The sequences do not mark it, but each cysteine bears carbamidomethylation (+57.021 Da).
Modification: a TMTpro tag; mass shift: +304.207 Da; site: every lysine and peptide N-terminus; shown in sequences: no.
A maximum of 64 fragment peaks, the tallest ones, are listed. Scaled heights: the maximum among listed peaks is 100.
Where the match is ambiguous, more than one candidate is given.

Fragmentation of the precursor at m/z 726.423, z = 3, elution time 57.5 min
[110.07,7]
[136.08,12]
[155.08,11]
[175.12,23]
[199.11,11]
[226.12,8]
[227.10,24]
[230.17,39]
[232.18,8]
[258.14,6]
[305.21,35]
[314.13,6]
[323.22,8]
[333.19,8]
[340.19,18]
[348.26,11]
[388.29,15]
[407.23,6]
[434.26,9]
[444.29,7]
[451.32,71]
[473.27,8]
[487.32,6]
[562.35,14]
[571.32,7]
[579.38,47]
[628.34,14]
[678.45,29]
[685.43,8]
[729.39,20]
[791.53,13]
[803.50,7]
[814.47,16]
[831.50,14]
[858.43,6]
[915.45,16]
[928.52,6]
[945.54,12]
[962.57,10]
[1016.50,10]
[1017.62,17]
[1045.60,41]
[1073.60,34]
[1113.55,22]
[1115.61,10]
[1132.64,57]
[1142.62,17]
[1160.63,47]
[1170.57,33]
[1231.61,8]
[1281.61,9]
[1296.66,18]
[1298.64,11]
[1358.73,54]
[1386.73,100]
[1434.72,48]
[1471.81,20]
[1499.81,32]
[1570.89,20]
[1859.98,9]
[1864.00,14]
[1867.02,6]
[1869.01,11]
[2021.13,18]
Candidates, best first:
#1 RLQENQSPELVQK | confident, 99%
Calculated mass: 2176.2461 Da
Share of listed intensity explained: 60%
Backbone bonds with an ion: 8 of 12
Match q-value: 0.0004
Source protein: Protein OS-9 (Os9, Q8K2C7)
Residues: 508-520
Species: Mus musculus
Neutral mass: 2176.247 Da
Order not fixed by the main ion series: R1-E4, P8-E9
Assignments: 1386.73 = b9, 451.32 = y1, 1132.64 = a7, 1358.73 = a9, 579.38 = y2, 1160.63 = b7, 1045.60 = a6, 305.21 = intact tag, 1073.60 = b6, 1499.81 = b10, 678.45 = y3, 227.10 = int PE, 1471.81 = a10, 340.19 = int PEL, 1142.62 = b7-H2O, 1017.62 = y6, 814.47 = b4-NH3, 562.35 = y2-NH3, 831.50 = b4, 791.53 = y4, 945.54 = b5, 199.11 = int PE-CO, 685.43 = b3-NH3, 473.27 = b5^2, 803.50 = a4, 314.13 = int SPE, 928.52 = b5-NH3

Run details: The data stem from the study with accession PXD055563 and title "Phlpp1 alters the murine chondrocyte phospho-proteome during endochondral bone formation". Sample organism: Mus musculus. Recorded for this sample: material: chondrocytes; extract: total protein (unenriched); fraction: 03. The peptides come from proteins digested with trypsin. Recorded on Orbitrap Fusion Lumos.